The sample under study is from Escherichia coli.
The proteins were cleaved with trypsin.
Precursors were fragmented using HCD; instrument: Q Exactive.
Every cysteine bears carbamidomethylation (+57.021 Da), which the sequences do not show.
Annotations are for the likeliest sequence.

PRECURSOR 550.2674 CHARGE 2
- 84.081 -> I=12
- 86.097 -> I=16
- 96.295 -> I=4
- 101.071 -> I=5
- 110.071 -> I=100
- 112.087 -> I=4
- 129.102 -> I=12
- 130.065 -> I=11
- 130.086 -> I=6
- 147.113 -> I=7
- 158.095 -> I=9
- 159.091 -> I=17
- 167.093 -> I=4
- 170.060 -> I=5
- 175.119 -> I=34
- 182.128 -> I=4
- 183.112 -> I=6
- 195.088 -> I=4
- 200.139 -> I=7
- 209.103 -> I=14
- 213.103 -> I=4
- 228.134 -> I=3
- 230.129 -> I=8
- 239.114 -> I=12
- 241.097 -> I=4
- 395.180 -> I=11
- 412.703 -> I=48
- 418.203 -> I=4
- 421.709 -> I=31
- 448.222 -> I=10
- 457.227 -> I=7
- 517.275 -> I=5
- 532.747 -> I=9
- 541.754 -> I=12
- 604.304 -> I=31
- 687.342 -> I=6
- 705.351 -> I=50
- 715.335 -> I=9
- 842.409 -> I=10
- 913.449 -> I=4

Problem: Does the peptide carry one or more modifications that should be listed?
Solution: None to report.

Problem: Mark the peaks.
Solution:
mz,ion
175.12,y1
418.20,y3
517.28,y4
604.30,y5
705.35,y6
842.41,y7
421.71,y7^2+
913.45,y8
457.23,y8^2+
395.18,b3
158.10,y1-NH3
687.34,y6-H2O
412.70,y7-H2O^2+
448.22,y8-H2O^2+
230.13,a2
541.75,precursor-NH3^2+
200.14,VQ-CO internal
209.10,AH internal
228.13,VQ internal
239.11,HT internal
101.07,imm. Q
110.07,imm. H
112.09,imm. R-NH3
159.09,imm. W

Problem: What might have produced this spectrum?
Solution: WAHTSVQDR, 99%

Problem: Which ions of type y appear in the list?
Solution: y1, y3, y4, y5, y6, y7 and y8.

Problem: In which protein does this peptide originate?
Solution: Aldehyde dehydrogenase B (aldB, P37685), residues 78 to 86.

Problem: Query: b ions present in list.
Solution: b3.